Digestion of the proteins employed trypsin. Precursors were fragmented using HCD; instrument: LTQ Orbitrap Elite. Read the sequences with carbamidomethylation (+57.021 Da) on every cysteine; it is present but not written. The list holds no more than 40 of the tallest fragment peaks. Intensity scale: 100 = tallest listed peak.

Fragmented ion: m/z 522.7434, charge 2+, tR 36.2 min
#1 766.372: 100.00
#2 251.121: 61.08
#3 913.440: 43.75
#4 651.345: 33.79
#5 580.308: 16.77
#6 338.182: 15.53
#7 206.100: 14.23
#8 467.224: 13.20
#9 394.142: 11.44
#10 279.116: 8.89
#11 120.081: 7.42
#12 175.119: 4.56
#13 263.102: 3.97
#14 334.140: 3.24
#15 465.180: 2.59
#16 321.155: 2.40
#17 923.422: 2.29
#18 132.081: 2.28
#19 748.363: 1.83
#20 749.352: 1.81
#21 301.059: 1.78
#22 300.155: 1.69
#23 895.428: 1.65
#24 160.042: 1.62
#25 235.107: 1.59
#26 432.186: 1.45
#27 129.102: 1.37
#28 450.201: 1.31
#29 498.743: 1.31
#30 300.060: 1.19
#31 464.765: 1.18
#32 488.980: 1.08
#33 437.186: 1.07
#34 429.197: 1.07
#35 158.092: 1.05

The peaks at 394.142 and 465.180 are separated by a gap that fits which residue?
Spacing 71.038 -> alanine (A), residue mass 71.037.

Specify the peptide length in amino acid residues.
8 residues.

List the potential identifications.
MFDAIEYR
Posterior probability: 99%

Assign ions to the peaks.
y1: 175.12
y2: 338.18
y3: 467.22
y4: 580.31
y5: 651.35
y6: 766.37
y7: 913.44
b2: 279.12
b3: 394.14
b4: 465.18
y1-NH3: 158.09
y2-NH3: 321.16
y3-NH3: 450.20
y6-H2O: 748.36
y6-NH3: 749.35
y7-H2O: 895.43
a2: 251.12
a4: 437.19
int FD-CO: 235.11
int FD: 263.10
int DAI: 300.16
int FDA: 334.14
int DAIE: 429.20
imm. F: 120.08

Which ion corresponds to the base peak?
The annotation at m/z 766.372 is y6, which stands for the last 6 residues (DAIEYR), charge 1+.